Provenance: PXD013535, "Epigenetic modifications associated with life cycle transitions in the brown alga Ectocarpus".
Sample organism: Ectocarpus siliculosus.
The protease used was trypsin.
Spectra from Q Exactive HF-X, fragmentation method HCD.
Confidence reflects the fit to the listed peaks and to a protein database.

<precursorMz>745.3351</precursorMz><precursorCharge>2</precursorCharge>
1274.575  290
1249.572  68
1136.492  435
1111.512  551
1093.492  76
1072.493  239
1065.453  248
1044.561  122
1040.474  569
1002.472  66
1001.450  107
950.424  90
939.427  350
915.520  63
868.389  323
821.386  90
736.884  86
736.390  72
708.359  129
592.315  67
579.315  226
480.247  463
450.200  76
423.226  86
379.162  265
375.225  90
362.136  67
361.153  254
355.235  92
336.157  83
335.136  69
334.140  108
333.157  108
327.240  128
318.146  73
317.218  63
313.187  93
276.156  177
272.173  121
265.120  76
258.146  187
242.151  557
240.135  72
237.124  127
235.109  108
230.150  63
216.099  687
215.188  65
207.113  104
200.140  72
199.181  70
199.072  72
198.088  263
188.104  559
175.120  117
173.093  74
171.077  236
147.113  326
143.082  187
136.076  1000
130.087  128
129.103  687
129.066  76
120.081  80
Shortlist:
1) NTYATAC(cam)EVGFEK | confident
Share of listed intensity explained: 68%; Backbone bonds with an ion: 11 of 12; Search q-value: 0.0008; Protein match: Alkaline phosphatase (Esi_0016_0048, D7FLI4); Protein positions: 161-173; Species: Ectocarpus siliculosus; Residues whose order the peaks leave open: N1-T2
Fragment ions: y1 at 147.11; y2 at 276.16; y3 at 423.23; y4 at 480.25; y5 at 579.32; y6 at 708.36; y7 at 868.39; y8 at 939.43; y9 at 1040.47; y10 at 1111.51; y11 at 1274.58; b2 at 216.10; b3 at 379.16; b4 at 450.20; y1-H2O at 129.10; y1-NH3 at 130.09; y2-H2O at 258.15; y10-H2O at 1093.49; b2-H2O at 198.09; b2-NH3 at 199.07; b3-H2O at 361.15; b3-NH3 at 362.14; a2 at 188.10; int(AT) at 173.09; int(YA-CO) at 207.11; int(YA) at 235.11; int(TY-CO) at 237.12; int(TY) at 265.12; int(TYA-H2O) at 318.15; int(GFE) at 334.14; int(TYA) at 336.16; Imm-F at 120.08; Imm-Y at 136.08